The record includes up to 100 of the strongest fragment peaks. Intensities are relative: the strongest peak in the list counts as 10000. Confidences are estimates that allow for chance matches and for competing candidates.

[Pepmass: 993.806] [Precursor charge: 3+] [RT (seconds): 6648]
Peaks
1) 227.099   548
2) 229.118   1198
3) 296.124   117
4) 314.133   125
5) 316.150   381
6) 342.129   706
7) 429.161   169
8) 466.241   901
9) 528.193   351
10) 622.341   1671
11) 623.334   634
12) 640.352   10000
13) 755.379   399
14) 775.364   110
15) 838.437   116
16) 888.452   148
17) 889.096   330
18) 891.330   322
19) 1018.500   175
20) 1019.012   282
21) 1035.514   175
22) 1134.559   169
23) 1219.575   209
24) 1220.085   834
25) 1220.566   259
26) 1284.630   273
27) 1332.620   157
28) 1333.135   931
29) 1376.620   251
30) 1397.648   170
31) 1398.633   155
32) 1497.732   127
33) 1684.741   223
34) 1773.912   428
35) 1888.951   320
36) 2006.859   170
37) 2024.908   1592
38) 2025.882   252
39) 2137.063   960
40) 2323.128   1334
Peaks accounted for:
  640.35 y5
  755.38 y6 +D
  1773.91 y16
  1888.95 y17 +D
  1018.50 y18(2+) +F
  2137.06 y19 +T
  2323.13 y21 +GE
  1219.58 y22(2+) +D
  1332.62 y24(2+) +PE
  229.12 b2 +DL
  316.15 b3 +S
  622.34 y5-18
  296.12 internal SPE-18
  314.13 internal SPE
  342.13 internal PED
  429.16 internal SPED
  466.24 internal DPPR
  528.19 internal PEDGE
Rank 1: DLSPEDGETFDVFLFGGILGDDPPRDR
Assignment confidence: very likely
Share of listed intensity explained: 71%
Backbone bonds with an ion: 10 of 26
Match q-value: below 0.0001
Measured neutral mass: 2978.396 Da
Residues whose order the peaks leave open: D1-L2, P4-E5, G7-E8, V12-D21, P23-R27

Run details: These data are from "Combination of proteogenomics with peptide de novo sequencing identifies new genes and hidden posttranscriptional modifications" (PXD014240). Species: Sordaria macrospora. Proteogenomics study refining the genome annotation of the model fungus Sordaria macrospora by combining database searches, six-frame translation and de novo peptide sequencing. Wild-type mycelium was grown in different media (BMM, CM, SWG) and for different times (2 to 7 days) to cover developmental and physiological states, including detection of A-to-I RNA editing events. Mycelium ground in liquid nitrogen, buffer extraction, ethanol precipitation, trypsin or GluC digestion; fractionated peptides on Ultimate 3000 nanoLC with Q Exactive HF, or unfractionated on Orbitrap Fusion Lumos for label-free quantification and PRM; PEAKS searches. Sample conditions: strain: R19027 (wild type); genotype: wild type; genome: PRJNA391581; material: mycelium; time: 7 days; medium: BMM liquid medium; method: trypsin digestion, pH 8. Peptides were generated by digestion with trypsin.